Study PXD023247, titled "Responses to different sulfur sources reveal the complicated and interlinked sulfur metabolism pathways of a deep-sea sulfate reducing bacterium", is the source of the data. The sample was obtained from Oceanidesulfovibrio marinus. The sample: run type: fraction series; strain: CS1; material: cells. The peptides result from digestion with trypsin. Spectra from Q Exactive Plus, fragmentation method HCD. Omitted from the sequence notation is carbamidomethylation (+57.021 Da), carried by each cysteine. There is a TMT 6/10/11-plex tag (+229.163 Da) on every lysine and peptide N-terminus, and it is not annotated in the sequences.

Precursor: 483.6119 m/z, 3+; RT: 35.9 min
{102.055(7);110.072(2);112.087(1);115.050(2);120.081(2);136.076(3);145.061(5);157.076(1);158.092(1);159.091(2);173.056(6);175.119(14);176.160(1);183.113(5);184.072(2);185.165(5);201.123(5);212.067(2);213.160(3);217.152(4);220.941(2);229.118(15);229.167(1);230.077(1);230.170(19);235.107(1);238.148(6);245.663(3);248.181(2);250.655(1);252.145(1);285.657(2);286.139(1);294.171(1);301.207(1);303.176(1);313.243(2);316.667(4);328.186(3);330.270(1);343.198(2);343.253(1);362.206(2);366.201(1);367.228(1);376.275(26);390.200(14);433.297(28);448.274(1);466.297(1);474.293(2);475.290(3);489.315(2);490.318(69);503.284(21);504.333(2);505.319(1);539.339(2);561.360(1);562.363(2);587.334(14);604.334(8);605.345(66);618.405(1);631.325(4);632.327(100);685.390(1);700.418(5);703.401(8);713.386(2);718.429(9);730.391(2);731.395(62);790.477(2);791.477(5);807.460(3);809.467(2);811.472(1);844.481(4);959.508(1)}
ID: CLEVLDGGK [near certain, 99%]
PTMs: only the fixed ones
Theoretical neutral mass: 1447.8110 Da
Precursor mass error: +1.9 ppm
Matched intensity: 83%
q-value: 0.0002
Species: Oceanidesulfovibrio marinus
Measured neutral mass: 1447.814 Da
Residues the ladder does not order: none
Fragment assignments:
imm E	102.055
int GG	115.050
int DG-CO	145.061
int DG	173.056
int VL-CO	185.165
int EV-CO	201.123
int VL	213.160
y2²⁺	217.152
int EV	229.118
int DGG	230.077
whole tag	230.170
y3²⁺	245.663
int LDG	286.139
y4-H2O²⁺	294.171
y4²⁺	303.176
int VLD	328.186
a1	362.206
y1	376.275
b1	390.200
y2	433.297
a2	475.290
y3	490.318
b2	503.284
y4-H2O	587.334
a3	604.334
y4	605.345
b3	632.327
y5-H2O	700.418
a4	703.401
b4-H2O	713.386
y5	718.429
b4	731.395
b5	844.481
b6	959.508